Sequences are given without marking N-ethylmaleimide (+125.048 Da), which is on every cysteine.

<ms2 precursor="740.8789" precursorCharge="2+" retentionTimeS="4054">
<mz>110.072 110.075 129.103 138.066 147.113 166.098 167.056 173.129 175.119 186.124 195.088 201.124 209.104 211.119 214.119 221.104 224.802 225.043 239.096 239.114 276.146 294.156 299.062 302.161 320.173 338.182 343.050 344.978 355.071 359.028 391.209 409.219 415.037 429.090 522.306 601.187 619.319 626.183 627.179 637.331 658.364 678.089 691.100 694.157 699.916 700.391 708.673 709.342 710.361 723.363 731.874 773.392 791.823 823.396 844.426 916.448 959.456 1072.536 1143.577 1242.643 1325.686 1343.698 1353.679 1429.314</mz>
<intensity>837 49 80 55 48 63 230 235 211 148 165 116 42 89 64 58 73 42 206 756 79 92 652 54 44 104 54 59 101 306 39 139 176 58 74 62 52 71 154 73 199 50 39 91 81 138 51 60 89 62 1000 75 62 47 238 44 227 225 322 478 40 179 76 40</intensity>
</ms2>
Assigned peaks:
- 175.119: y1 +R
- 658.364: y5
- 773.392: y6 +D
- 844.426: y7 +A
- 959.456: y8 +D
- 1072.536: y9 +L
- 1143.577: y10 +A
- 1242.643: y11 +V
- 1343.698: y12 +T
- 239.114: b2 +HT
- 338.182: b3 +V
- 409.219: b4 +A
- 522.306: b5 +L
- 637.331: b6 +D
- 823.396: b8 +AD
- 1325.686: y12-H2O
- 221.104: b2-H2O
- 320.173: b3-H2O
- 391.209: b4-H2O
- 619.319: b6-H2O
- 211.119: a2
- 731.874: prec-H2O²⁺
- 173.129: int TV-CO
- 201.124: int TV
- 110.072: imm(H)
Candidates:
1) HTVALDADQNQIR [0.99]
Formula: C61H101N21O22 | Theoretical neutral mass: 1479.7430 Da | Bonds covered: 9 of 12 | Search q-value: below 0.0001 | Protein match: Transcription elongation factor SPT5 (Spt5, Q9V460) | Residues: 624-636 | Organism: Drosophila melanogaster

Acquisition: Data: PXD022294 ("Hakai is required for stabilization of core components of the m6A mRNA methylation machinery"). Material from Drosophila melanogaster was analysed. Protease: trypsin. MS instrument: Q Exactive Plus | fragmentation: HCD.